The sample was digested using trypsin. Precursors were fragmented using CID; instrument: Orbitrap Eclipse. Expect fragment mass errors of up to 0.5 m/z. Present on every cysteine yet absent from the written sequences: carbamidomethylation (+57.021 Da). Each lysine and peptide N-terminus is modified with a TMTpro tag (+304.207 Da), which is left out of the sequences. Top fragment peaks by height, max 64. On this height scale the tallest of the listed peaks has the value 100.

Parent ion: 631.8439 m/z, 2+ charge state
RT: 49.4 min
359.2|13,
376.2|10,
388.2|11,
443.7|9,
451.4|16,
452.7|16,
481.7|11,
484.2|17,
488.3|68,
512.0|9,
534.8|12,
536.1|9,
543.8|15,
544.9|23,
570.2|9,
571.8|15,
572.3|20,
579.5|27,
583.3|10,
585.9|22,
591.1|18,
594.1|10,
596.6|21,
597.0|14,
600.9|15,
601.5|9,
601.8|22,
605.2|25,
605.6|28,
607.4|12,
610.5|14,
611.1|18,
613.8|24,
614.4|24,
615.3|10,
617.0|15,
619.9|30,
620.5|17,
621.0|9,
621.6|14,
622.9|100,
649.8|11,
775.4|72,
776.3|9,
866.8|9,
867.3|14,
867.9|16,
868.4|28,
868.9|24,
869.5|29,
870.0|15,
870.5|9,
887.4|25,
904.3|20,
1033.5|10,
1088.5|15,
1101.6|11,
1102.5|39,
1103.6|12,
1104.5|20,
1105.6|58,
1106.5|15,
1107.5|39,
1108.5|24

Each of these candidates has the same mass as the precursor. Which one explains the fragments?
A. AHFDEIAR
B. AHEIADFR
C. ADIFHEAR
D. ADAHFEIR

A fits best. The b and y ion matches total 11 for A, 6 for B, 6 for C and 6 for D.

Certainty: 95%
Explained peaks: 359.2 -> y3+, 488.3 -> y4+, 887.4 -> y7+, 376.2 -> b1+, 775.4 -> b4+, 904.3 -> b5+, 1088.5 -> b7+, 622.9 -> precursor-H2O++, 776.3 -> b4+ iso1